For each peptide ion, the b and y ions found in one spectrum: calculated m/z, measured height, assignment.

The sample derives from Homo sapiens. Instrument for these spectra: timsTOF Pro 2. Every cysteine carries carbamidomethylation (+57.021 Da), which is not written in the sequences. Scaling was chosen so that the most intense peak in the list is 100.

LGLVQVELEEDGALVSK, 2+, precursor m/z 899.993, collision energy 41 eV
```text
1416.722|14 y(13)
1189.595|44 y(11)
1060.552|75 y(10)
947.468|36 y(9)
818.425|26 y(8)
739.435|26 b(7)
689.383|15 y(7)
610.392|100 b(6)
574.356|30 y(6)
511.324|60 b(5)
446.297|38 y(4)
383.265|65 b(4)
333.213|62 y(3)
284.197|30 b(3)
234.145|32 y(2)
```

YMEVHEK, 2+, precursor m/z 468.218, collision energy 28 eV
```text
772.366|58 y(6)
660.281|21 b(5)
641.325|100 y(5)
523.222|10 b(4)
512.283|12 y(4)
424.154|41 b(3)
413.214|61 y(3)
295.111|9 b(2)
276.155|22 y(2)
```

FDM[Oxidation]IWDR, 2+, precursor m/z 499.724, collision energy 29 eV
```text
851.372|26 y(6)
736.345|16 y(5)
589.309|72 y(4)
476.225|100 y(3)
410.138|18 b(3)
290.146|39 y(2)
263.103|19 b(2)
```

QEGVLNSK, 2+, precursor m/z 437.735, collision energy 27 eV
```text
746.404|11 y(7)
728.357|10 b(7)
641.325|6 b(6)
617.362|47 y(6)
560.340|22 y(5)
461.272|100 y(4)
348.188|38 y(3)
234.145|16 y(2)
```

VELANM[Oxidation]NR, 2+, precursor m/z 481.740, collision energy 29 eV
```text
863.404|38 y(7)
734.361|100 y(6)
621.277|70 y(5)
550.240|47 y(4)
527.282|7 b(5)
436.197|6 y(3)
413.239|31 b(4)
342.202|33 b(3)
289.162|29 y(2)
229.118|18 b(2)
```